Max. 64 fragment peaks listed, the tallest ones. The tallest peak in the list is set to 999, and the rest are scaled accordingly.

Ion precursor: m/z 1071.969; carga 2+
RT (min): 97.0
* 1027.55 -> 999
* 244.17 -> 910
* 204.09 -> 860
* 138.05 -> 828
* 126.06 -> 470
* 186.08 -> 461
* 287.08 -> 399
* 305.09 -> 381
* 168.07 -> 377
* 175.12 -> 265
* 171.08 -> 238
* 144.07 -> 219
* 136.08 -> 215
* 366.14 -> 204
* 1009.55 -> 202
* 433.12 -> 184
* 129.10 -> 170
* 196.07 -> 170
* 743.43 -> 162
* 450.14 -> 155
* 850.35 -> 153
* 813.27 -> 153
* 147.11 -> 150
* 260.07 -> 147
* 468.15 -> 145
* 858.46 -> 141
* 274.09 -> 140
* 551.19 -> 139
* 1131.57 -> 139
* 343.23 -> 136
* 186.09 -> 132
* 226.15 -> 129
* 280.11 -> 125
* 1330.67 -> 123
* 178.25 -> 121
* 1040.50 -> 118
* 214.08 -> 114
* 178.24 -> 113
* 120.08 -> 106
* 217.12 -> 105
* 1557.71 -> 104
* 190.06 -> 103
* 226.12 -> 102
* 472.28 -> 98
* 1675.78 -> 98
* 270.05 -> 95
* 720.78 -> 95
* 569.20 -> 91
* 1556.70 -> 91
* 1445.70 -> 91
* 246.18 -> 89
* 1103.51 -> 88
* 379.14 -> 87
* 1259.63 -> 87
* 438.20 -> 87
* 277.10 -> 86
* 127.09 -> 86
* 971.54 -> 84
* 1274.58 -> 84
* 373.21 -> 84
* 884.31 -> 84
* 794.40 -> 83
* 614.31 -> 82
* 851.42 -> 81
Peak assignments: y1-H2O = 129.10 | immonium Y = 136.08 | y1 = 147.11 | a1 = 190.06 | y2-H2O = 226.15 | y2 = 244.17 | a2 = 277.10 | b2-H2O = 287.08 | b2 = 305.09 | y3 = 343.23 | b3-H2O = 450.14 | b3 = 468.15 | y4 = 472.28 | b4-H2O = 551.19 | b4 = 569.20 | y7 = 743.43 | b6 = 813.27 | y8 = 858.46 | b7 = 884.31 | y9 = 971.54 | y10 = 1131.57 | y11 = 1259.63 | y12 = 1330.67 | y13 = 1445.70 | y14-NH3 = 1557.71 | y15 = 1675.78
Peptide matches:
* [+57.0215]-C[+57.0215]SYTEDAQC[+57.0215]IDGTIEVPK - 75%

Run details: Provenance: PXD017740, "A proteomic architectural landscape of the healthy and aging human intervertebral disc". The analysed material came from Homo sapiens. Peptides were produced with trypsin as the protease. Fragment spectra were generated by HCD and measured on Orbitrap Fusion Lumos.